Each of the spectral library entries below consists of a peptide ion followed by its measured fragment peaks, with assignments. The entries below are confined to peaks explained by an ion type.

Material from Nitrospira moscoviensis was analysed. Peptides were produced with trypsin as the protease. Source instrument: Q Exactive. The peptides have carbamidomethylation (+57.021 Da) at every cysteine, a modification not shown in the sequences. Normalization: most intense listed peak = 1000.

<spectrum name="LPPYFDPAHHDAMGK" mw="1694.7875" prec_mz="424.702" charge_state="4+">
<productMz>120.080 129.102 130.085 136.075 147.112 183.148 186.122 204.133 209.102 211.143 261.121 335.174 358.175 398.182 406.211 471.254 482.226 521.239 523.215 620.270 658.298 795.353</productMz>
<height>1000 624 265 476 312 304 128 357 93 172 192 154 217 290 266 95 335 145 137 195 283 124</height>
<ann>"Imm-F" "y1-H2O" "y1-NH3" "Imm-Y" "y1" "a2" "y2-H2O" "y2" "internal-AH" "b2" "y5 2+" "y3" "internal-PPY" "y7 2+" "y4" "b4" "y9 2+" "y5" "internal-PYFD" "internal-PPYFD" "y6" "y7"</ann>
</spectrum>
How sure: secure

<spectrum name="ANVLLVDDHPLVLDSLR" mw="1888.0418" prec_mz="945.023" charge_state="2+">
<productMz>158.090 175.118 186.086 201.122 213.159 253.091 257.159 285.154 375.233 398.239 511.323 912.545 1049.608 1164.624 1279.658 1378.726</productMz>
<height>118 583 927 121 178 117 207 1000 437 309 172 789 512 189 293 424</height>
<ann>"a2" "y1" "b2" "internal-SL" "internal-VL" "internal-DH" "a3" "b3" "y3" "b4" "b5" "y8" "y9" "y10" "y11" "y12"</ann>
</spectrum>
How sure: secure

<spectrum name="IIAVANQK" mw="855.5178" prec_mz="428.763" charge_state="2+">
<productMz>72.081 84.081 86.097 129.102 130.086 143.117 147.112 171.112 199.179 227.174 243.107 257.161 258.143 275.170 356.194 389.212 460.249 559.314 630.354</productMz>
<height>75 116 1000 114 88 31 97 42 399 107 27 30 53 44 50 47 97 34 124</height>
<ann>"Imm-V" "Imm-K-NH3" "Imm-L/I" "y1-H2O" "y1-NH3" "internal-AV-CO" "y1" "internal-AV" "a2" "b2" "internal-NQ" "y2-H2O" "y2-NH3" "y2" "internal-AVAN" "y3" "y4" "y5" "y6"</ann>
</spectrum>
How sure: secure